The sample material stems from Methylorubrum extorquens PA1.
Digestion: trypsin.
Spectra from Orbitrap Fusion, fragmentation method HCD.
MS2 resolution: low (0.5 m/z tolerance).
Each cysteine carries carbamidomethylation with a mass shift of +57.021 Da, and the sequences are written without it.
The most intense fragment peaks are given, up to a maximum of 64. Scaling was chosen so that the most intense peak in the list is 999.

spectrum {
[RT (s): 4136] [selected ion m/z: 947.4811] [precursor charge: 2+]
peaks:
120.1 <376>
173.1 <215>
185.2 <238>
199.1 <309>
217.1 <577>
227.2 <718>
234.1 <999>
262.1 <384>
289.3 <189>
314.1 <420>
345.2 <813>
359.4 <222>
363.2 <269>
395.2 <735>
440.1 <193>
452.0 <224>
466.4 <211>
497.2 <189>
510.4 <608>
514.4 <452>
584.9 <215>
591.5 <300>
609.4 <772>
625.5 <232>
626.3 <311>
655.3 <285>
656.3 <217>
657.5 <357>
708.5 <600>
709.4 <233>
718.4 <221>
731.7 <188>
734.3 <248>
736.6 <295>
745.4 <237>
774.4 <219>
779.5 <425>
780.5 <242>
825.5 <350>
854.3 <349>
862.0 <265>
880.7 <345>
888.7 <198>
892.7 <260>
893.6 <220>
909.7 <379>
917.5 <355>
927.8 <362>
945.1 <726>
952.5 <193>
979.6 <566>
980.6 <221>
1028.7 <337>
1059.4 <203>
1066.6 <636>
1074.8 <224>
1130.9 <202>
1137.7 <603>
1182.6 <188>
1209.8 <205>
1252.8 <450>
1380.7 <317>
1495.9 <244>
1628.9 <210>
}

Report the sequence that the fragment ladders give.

The precursor's neutral mass is 1892.948 Da, given m/z 947.4811 and charge 2+.

The y ions, taken from the C-terminus, build up from water plus a proton (19.018):
y ion 395.2: +376.2 = a stretch that the mass alone does not identify
y ion 510.4: +115.2 = D
y ion 609.4: +99.0 = V
y ion 708.5: +99.1 = V
y ion 779.5: +71.0 = A
y ion 892.7: +113.2 = L/I
y ion 979.6: +86.9 = S
y ion 1066.6: +87.0 = S
y ion 1137.7: +71.1 = A
y ion 1252.8: +115.1 = D
y ion 1380.7: +127.9 = K/Q
y ion 1495.9: +115.2 = D
Gap from the last y ion to MH+: 398.1 = a stretch that the mass alone does not identify

In the b series, reading runs from the N-terminus and begins at a proton (1.007):
b2 227.2: +226.2 = a gap that may be E + P, or L/I + L/I (this step gives no order)
b ion 514.4: +287.2 = a gap that may be M + R, or T + W (this step gives no order)

From b 227.2, y 1495.9 and the neutral mass: 171.9 = a gap that may be A + T, or D + G (this step gives no order)

The steps fix [gap 226.2][gap 171.9]D(K/Q)DASSLAVVD[gap 376.2], where a mass stands for residues that they leave open. L is written for L/I.

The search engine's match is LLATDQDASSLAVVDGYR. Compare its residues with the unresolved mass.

LL weighs 226.168, for the gap of 226.2.
AT weighs 172.085, for the gap of 171.9.
GYR weighs 376.186, for the gap of 376.2.
The whole peptide comes to 1892.948 Da, against 1892.948 measured.

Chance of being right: 0.99
Marked peaks: a2 = 199.1, b2 = 227.2, y3 = 395.2, y4 = 510.4, b5 = 514.4, y5-H2O = 591.5, y5 = 609.4, b6-NH3 = 625.5, y6 = 708.5, y6 isotope = 709.4, y7 = 779.5, y7 isotope = 780.5, y8 = 892.7, y9 = 979.6, y9 isotope = 980.6, y10 = 1066.6, y11 = 1137.7, y12 = 1252.8, y13 = 1380.7, y14 = 1495.9